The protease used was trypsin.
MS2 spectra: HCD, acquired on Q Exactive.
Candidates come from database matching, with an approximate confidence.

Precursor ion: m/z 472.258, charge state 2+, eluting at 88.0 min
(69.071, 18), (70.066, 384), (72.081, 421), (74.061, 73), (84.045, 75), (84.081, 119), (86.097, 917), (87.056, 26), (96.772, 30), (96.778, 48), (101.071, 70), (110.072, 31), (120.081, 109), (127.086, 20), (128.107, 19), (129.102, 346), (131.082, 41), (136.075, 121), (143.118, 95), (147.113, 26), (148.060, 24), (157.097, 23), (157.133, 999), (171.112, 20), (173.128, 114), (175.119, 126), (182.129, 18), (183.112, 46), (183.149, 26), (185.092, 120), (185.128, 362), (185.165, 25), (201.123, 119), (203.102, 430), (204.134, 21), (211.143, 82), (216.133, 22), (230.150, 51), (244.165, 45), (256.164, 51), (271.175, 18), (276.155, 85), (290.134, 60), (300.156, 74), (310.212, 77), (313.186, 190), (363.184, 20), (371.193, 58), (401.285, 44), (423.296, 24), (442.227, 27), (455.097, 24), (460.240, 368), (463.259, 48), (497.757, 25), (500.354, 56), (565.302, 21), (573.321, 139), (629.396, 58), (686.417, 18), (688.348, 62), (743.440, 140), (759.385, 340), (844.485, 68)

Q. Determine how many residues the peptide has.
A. Residues: 9.

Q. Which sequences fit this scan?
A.
1. AIADLPSKE, 99%

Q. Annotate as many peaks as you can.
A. immonium P 70.066, immonium E-H2O 84.045, immonium K-NH3 84.081, immonium L/I 86.097, y1 148.060, internal-PS-CO 157.097, a2 157.133, internal-LP-CO 183.149, internal-PS 185.092, b2 185.128, internal-LP 211.143, internal-SK 216.133, b3 256.164, y2 276.155, internal-IAD 300.156, internal-PSK 313.186, y3 363.184, b4 371.193, y4-H2O 442.227, y4 460.240, precursor-H2O^2 463.259, y5 573.321, y6 688.348, y7 759.385

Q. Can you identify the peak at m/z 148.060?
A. m/z: 148.060 | Ion: y1 | Description: the last residue (E), charge 1+

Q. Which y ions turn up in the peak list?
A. y1, y2, y3, y4, y5, y6 and y7.

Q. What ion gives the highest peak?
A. The ion at m/z 157.133 is a2, corresponding to the first 2 residues (AI), charge 1+, minus CO.